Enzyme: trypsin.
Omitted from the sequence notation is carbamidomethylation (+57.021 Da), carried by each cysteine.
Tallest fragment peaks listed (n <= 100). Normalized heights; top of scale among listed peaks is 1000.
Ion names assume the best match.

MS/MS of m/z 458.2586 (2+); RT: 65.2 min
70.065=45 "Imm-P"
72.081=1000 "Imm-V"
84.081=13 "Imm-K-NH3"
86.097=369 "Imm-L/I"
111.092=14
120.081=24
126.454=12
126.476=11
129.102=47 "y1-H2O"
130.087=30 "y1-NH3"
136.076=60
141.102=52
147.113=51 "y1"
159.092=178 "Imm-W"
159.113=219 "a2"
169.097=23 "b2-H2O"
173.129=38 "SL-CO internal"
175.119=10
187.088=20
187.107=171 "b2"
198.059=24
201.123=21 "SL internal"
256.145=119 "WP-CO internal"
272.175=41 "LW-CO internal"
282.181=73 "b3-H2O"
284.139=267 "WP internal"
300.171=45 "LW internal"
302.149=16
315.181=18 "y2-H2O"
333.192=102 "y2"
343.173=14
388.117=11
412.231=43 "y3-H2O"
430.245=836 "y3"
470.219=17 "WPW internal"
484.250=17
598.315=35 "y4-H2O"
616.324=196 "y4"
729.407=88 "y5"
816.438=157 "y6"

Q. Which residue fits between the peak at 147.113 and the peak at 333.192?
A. Here the gap is 186.079, a match for tryptophan (W) with its residue mass of 186.079.

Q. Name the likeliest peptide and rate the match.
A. VSLWPWK
How sure: 99%